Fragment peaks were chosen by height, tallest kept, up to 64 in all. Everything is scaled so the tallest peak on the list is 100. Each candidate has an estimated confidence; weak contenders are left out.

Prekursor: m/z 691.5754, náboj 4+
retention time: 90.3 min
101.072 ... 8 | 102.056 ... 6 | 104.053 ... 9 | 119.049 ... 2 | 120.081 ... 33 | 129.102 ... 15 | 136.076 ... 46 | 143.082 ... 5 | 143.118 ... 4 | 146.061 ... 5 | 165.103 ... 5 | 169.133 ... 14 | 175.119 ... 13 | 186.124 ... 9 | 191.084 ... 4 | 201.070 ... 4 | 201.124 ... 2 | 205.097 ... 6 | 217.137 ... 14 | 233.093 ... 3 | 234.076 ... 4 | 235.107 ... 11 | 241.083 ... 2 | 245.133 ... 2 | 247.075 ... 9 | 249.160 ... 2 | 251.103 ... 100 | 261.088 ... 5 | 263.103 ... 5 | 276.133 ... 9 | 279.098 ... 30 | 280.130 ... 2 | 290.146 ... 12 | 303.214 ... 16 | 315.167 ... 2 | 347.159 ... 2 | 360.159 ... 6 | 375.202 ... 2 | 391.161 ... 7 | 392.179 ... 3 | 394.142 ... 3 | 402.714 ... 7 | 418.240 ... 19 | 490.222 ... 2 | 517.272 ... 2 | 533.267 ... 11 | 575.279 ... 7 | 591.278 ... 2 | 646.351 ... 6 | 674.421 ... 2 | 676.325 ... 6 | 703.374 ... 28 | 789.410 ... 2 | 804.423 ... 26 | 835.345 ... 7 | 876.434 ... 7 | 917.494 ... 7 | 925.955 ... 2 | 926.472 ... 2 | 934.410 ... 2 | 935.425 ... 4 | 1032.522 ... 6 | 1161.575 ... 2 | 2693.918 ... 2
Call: N[+0.9840]YIMDFQVGKEFEEDLTGIDDRK
Est. probability: 99%
Alternatives: none found
Elemental formula: C121H183N29O43S
Calculated monoisotopic mass: 2762.2745 Da
Species: Homo sapiens
Residues the ladder does not order: N1-Y2, M4-Q7, G9-E13, D15-L16, R22-K23
Matched peaks: 251.103 = a2, 136.076 = immonium Y, 120.081 = immonium F, 279.098 = b2, 703.374 = y6, 804.423 = y7, 418.240 = y3, 303.214 = y2, 129.102 = y1-H2O, 217.137 = int IM-CO, 235.107 = int DF-CO, 533.267 = y4, 104.053 = immonium M, 247.075 = int MD, 276.133 = int FQ, 186.124 = int GK, 101.072 = immonium Q, 876.434 = y15++, 391.161 = int DFQ, 402.714 = y7++, 360.159 = int IMD, 646.351 = y5, 102.056 = immonium E, 1032.522 = y9, 261.088 = b2-H2O, 263.103 = int DF, 392.179 = b3, 394.142 = int MDF, 315.167 = y5-NH3++, 375.202 = int FQV, 1161.575 = y10, 245.133 = int IM, 925.955 = y16++

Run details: Organism: Homo sapiens. The sample: strain: SW480; material: cells; health: colon carcinoma; treatment: KP1339; extract: cytoplasmic fraction; method: Q Exactive shotgun proteomics. Peptides were produced with trypsin as the protease. The experiment used HCD for fragmentation.